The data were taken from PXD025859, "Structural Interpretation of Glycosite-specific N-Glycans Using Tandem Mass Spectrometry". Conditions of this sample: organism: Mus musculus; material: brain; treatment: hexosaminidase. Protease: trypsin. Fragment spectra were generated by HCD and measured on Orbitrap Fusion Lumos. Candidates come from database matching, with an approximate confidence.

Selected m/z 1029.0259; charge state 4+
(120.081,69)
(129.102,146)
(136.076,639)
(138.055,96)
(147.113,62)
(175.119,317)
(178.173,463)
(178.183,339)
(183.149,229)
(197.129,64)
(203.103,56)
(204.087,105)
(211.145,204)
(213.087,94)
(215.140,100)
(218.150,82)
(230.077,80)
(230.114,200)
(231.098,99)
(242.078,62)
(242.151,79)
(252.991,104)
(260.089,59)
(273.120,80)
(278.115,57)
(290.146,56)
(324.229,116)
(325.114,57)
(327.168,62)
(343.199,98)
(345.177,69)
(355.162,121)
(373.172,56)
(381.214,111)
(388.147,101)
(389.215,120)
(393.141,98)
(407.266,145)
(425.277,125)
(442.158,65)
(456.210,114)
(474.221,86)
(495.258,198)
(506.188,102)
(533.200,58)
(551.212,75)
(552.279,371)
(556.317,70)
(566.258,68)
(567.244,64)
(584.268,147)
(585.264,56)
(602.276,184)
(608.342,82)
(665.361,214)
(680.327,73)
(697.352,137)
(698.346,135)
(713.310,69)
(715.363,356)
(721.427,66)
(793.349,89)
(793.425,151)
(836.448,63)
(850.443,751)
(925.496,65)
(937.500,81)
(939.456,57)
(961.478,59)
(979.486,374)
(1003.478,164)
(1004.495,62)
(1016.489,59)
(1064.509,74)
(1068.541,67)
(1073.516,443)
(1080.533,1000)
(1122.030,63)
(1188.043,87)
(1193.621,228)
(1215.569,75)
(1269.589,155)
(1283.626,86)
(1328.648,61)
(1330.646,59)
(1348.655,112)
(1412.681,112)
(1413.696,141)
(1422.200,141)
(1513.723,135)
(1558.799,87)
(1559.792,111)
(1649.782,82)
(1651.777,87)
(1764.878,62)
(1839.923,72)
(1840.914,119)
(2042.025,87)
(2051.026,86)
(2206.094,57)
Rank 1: N[Deamidated]GSITQIPILTMPNDDITHPIPDLTGYITEGQIYVDR with an M+1 precursor [leaning]; N[Deamidated]GSITQIPILTMPN[Deamidated]DDITHPIPDLTGYITEGQIYVDR [doubtful]
A deamidated peptide is hard to tell from a heavier isotope of the unmodified one.
Observed mass: 4112.074 Da (M+1 peak)
Fragment ions, assuming the first: 136.076 Y immonium, 175.119 y1, 183.149 int. IP-CO, 197.129 int. IT-H2O, 203.103 int. TE-CO, 211.145 int. IP, 213.087 int. PD, 215.140 int. IT, 230.077 int. ND, 230.114 int. TQ, 231.098 int. TE, 242.078 b3-H2O, 242.151 int. QI, 260.089 b3, 273.120 y2-NH3, 290.146 y2, 324.229 int. IPI, 343.199 int. ITQ, 345.177 a4, 355.162 b4-H2O, 373.172 b4, 389.215 y3, 425.277 int. PILT, 442.158 int. PNDD, 456.210 b5-H2O, 474.221 b5, 552.279 y4, 556.317 int. PILTM, 584.268 b6-H2O, 602.276 b6, 665.361 y5, 697.352 b7-H2O, 698.346 b7-NH3, 715.363 b7, 793.425 y6, 850.443 y7, 925.496 b9, 961.478 y8-H2O, 979.486 y8, 1080.533 y9, 1193.621 y10, 1412.681 y25-H2O++, 1413.696 y12, 1558.799 b29-NH3++, 1839.923 y16, 1840.914 y16 13C